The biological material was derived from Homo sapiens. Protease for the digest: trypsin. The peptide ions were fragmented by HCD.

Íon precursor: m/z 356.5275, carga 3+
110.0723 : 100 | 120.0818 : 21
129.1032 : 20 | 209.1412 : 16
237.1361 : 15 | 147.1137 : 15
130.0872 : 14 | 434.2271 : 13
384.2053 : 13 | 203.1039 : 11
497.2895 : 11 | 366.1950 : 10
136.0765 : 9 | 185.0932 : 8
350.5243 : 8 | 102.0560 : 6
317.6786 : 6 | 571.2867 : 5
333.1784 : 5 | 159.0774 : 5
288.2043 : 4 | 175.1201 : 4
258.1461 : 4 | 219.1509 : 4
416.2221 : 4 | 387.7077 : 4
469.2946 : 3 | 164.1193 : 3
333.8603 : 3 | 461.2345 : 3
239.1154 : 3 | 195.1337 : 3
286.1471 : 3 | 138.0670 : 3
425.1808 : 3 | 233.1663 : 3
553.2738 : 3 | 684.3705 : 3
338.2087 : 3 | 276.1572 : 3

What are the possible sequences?
HVFIHTGEK
Confidence: 0.99

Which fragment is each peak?
imm. E at 102.0560; imm. H at 110.0723; imm. F at 120.0818; y1-H2O at 129.1032; y1-NH3 at 130.0872; y1 at 147.1137; int(TG) at 159.0774; a2 at 209.1412; b2 at 237.1361; int(HT) at 239.1154; y2-H2O at 258.1461; y2 at 276.1572; y5++ at 286.1471; b5++ at 317.6786; y3 at 333.1784; prec-H2O+++ at 350.5243; b3-H2O at 366.1950; b3 at 384.2053; b7-H2O++ at 387.7077; y7++ at 416.2221; int(HTGE) at 425.1808; y4 at 434.2271; b8++ at 461.2345; a4 at 469.2946; b4 at 497.2895; y5-H2O at 553.2738; y5 at 571.2867; y6 at 684.3705